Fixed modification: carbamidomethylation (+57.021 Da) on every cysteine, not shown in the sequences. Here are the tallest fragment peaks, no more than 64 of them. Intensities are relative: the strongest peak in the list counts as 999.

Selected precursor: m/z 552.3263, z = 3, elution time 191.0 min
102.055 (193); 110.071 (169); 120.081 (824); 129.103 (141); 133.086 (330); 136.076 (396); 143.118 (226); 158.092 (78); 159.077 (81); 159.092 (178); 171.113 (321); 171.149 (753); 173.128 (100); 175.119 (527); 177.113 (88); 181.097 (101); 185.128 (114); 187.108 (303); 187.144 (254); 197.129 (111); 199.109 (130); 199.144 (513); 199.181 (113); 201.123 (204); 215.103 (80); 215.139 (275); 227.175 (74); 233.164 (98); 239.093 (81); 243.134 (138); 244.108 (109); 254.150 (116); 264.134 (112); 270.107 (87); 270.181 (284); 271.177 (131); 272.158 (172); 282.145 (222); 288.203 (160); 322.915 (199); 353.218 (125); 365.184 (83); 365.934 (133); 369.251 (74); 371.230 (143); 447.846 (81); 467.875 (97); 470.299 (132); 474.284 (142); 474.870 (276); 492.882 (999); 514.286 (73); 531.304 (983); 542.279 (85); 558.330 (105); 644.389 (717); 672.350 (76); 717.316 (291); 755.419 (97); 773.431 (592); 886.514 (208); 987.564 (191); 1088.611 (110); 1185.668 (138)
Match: VVAVTPTTLELGWLR
Est. probability: 99%
Elemental formula: C77H127N19O21
Monoisotopic mass: 1653.9454 Da
Explained intensity: 58%
Source protein: Tenascin-X (TNXB, P22105)
Position in protein: 848-862
Neutral mass: 1653.957 Da
Order taken from the database: none
Assignments: 531.30: y4, 171.15: a2, 644.39: y5, 773.43: y6, 175.12: y1, 199.14: b2, 171.11: VA internal, 270.18: b3, 215.14: TL internal, 187.14: TL-CO internal, 143.12: VA-CO internal, 886.51: y7, 201.12: VT internal, 102.06: immonium E, 987.56: y8, 159.09: immonium W, 288.20: y2, 371.23: VAVT internal, 474.28: y3, 1185.67: y10, 243.13: LE internal, 470.30: b5, 271.18: y2-NH3, 199.11: TP internal, 197.13: TL-H2O internal, 1088.61: y9, 244.11: GW internal, 181.10: TP-H2O internal, 173.13: VT-CO internal, 755.42: y6-H2O, 542.28: PTTLE internal, 158.09: y1-NH3, 369.25: b4

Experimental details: The specimen is from Homo sapiens. Sample conditions: material: breast tumour tissue (FFPE) spiked with super-SILAC mix. Proteins were proteolysed with trypsin. Fragmentation mode: HCD.